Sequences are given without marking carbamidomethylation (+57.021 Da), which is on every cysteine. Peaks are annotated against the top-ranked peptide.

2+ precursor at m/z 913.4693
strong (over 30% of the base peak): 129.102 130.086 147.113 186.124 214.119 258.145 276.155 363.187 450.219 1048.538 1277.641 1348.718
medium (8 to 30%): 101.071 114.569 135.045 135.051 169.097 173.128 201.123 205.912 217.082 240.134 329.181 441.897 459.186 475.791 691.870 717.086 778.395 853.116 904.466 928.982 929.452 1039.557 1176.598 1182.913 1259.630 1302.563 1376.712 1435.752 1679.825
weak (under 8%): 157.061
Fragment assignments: y1 +K (147.113), y2 +E (276.155), y3 +S (363.187), y4 +S (450.219), y7 +QTV (778.395), b2 +NV (214.119), b9 (1048.538), b10 +Q (1176.598), b11 +T (1277.641), b12 +V (1376.712), b15 +SSE (1679.825), y1-18 (129.102), y1-17 (130.086), y2-18 (258.145), b11-18 (1259.630), a2 (186.124), a12 (1348.718), p-18(2+) (904.466), TV-28 internal (173.128), TV internal (201.123), ES internal (217.082), QTV internal (329.181), imm Q (101.071)
Candidate peptides:
1. NVESTRTFLQTVSSEK, probability 0.99
Elemental formula: C77H128N22O29 | Precursor error: +1.3 ppm | Source protein: Large ribosomal subunit protein mL53 (Mrpl53, Q9D1H8) | Residues whose order the peaks leave open: N1-V2, E3-L9

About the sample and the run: Taxon: Mus musculus. The sample: fraction: SAX fraction pH 11. Proteolytic enzyme: trypsin. Ion dissociation was performed by HCD.